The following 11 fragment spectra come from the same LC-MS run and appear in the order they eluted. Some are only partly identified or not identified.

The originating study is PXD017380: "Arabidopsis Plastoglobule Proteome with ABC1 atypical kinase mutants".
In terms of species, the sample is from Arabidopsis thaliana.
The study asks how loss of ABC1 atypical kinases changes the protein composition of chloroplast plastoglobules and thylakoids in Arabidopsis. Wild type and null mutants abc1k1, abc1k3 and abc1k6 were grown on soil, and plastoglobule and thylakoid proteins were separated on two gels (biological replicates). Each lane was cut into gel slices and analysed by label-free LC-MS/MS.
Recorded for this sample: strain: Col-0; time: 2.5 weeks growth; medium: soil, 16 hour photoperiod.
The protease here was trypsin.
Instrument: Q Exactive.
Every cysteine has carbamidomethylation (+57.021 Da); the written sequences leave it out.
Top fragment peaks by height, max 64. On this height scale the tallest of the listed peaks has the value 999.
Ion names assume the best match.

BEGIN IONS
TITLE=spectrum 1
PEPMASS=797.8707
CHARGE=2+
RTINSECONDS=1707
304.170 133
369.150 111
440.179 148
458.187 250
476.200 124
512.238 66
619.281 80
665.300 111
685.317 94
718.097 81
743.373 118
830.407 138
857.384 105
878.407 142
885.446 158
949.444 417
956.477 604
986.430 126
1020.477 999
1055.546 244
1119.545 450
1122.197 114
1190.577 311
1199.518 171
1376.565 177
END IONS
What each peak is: 1020.477: y9, 956.477: y9-CH4SO, 1119.545: y10, 949.444: y8, 1190.577: y11, 458.187: b5-H2O, 1055.546: y10-CH4SO, 885.446: y8-CH4SO, 878.407: y7, 476.200: b5, 665.300: y5
Assignment: SDTTAVAANVVM(+15.99)DER
Match confidence: 90%
Precursor mass error: -2.3 ppm; Precursor neutral mass: 1593.727 Da; Residues whose order the peaks leave open: S1-T4, N9-V10, V11-R15

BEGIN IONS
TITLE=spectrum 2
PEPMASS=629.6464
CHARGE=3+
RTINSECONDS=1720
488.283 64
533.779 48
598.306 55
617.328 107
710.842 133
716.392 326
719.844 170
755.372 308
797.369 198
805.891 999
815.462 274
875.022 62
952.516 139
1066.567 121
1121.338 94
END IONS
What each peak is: 805.891: y14²⁺, 716.392: y6, 755.372: y13²⁺, 815.462: y7, 797.369: y14-NH3²⁺, 719.844: y12²⁺, 952.516: y8, 710.842: y12-H2O²⁺, 1066.567: y9, 617.328: y5, 488.283: y4, 598.306: y10²⁺, 533.779: y9²⁺
Assignment: YITAENENHVVELEAR
Match confidence: 99%
Precursor mass error: +0.2 ppm; Precursor neutral mass: 1885.917 Da; Residues whose order the peaks leave open: Y1-I2, E5-N6, L13-R16

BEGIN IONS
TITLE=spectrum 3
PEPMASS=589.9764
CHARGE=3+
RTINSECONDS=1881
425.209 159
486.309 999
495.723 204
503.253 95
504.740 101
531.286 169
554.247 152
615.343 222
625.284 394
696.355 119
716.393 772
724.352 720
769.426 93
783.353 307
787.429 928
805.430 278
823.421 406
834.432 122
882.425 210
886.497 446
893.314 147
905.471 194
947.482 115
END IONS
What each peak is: 486.309: y4, 787.429: y7, 716.393: y6, 886.497: y8, 625.284: int. PPTEEA, 783.353: b8, 805.430: y15²⁺, 615.343: y5, 882.425: b9, 554.247: int. PPTEE, 769.426: y7-H2O
Assignment: ASPPTEEAVVATEPLTR
Match confidence: 90%
Precursor mass error: +1.3 ppm; Precursor neutral mass: 1766.907 Da; Residues whose order the peaks leave open: A1-S2, P3-A8, P14-R17

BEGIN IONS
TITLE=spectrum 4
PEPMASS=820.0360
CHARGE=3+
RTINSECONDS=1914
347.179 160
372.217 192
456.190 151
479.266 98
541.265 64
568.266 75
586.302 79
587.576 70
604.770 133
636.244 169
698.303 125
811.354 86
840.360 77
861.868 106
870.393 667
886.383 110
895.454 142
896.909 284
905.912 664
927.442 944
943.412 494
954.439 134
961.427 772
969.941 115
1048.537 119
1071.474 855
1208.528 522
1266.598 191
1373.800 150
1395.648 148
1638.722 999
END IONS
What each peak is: no ion series assigned
Assignment: not identified
Precursor neutral mass: 2457.086 Da

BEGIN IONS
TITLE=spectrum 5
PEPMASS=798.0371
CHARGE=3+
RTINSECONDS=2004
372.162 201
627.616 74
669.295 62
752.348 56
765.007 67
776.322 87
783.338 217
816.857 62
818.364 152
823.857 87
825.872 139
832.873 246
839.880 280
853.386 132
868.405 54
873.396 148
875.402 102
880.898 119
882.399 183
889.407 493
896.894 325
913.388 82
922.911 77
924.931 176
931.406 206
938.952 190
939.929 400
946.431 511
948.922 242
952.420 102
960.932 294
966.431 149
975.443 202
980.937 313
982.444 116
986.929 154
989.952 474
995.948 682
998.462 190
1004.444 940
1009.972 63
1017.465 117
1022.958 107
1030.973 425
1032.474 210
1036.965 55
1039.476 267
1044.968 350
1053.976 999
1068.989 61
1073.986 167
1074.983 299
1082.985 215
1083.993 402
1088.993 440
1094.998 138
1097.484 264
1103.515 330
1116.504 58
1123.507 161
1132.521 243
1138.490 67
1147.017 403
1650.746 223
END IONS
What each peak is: no ion series assigned
Assignment: none found
Precursor neutral mass: 2391.089 Da

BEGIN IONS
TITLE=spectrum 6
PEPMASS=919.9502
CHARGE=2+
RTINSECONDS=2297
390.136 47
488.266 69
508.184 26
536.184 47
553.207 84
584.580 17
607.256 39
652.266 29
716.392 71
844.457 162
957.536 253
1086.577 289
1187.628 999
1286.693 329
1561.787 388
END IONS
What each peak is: 1187.628: y10, 1561.787: y13, 1286.693: y11, 1086.577: y9, 957.536: y8, 844.457: y7, 553.207: b4, 716.392: y6, 652.266: b5
Assignment: YNGW(+31.99)VTELQDIELAR
Match confidence: 85%
Precursor mass error: +0.7 ppm; Precursor neutral mass: 1837.886 Da; Residues whose order the peaks leave open: Y1-N2, G3-W4, D10-R15

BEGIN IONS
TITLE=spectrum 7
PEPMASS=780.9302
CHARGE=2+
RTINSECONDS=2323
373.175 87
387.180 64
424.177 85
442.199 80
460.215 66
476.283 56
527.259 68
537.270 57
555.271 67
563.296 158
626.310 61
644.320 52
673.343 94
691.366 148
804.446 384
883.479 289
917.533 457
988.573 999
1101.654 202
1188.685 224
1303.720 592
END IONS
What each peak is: 988.573: y9, 1303.720: y12, 917.533: y8, 804.446: y7, 1188.685: y11, 1101.654: y10, 563.296: y5, 691.366: y6, 673.343: y6-H2O, 373.175: b4, 442.199: b5-H2O, 555.271: b6-H2O, 626.310: b7-H2O, 644.320: b7
Assignment: SAVDSIALLQSN(+0.98)LTK
Match confidence: 90%
Precursor mass error: +3.3 ppm; Precursor neutral mass: 1559.846 Da; Residues whose order the peaks leave open: S1-V3, S11-K15

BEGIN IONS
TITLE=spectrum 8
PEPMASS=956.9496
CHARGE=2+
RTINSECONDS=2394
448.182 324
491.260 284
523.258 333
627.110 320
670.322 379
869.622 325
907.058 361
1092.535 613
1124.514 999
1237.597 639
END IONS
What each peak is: 1124.514: y10, 1237.597: y11, 670.322: y5, 523.258: y4, 448.182: b5
Assignment: SSMAAVEIGGGPWFGTW(+31.99)K
Match confidence: 20%
Close rivals: SSMAAVEIGGGPW(+31.99)FGTWK, 15%
Precursor neutral mass: 1911.885 Da

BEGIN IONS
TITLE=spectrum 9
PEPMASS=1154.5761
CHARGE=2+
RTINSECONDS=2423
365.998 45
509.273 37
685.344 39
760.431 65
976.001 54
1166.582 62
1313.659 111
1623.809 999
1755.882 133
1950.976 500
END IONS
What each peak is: 1623.809: y16, 1950.976: y19, 1313.659: y13, 760.431: y8, 1166.582: y12, 976.001: y19²⁺, 685.344: b7
Assignment: QTGAPVMPNVFSGFN(+0.98)GVTASVAR
Match confidence: 55%
Precursor neutral mass: 2307.138 Da

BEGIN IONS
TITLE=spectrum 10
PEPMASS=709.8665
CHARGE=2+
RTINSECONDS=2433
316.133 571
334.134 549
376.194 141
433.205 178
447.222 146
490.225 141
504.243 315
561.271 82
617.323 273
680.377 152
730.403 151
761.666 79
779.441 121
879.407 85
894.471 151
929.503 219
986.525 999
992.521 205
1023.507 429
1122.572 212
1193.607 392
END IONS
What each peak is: 986.525: y10, 316.133: b3-H2O, 334.134: b3, 504.243: y5, 617.323: y6, 929.503: y9, 433.205: b4, 730.403: y7, 447.222: y4, 490.225: b5, 561.271: b6
Assignment: (+27.99)-FTGVGAQILGANDK
Match confidence: 85%
Precursor mass error: -1.2 ppm; Precursor neutral mass: 1417.718 Da; Residues whose order the peaks leave open: F1-G3, A11-K14

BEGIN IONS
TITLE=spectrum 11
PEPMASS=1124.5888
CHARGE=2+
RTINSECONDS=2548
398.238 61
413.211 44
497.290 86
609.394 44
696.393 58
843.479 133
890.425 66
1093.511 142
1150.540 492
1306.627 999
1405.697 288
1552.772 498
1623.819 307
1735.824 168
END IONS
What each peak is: 1306.627: y12, 1552.772: y14, 1150.540: y10, 1623.819: y15, 1405.697: y13, 1093.511: y9, 843.479: b8, 890.425: y7-NH3, 398.238: b4, 696.393: b7
Assignment: LVQGVQAFVGVGGEW(+31.99)LNDLSK
Match confidence: 35%
Precursor neutral mass: 2247.163 Da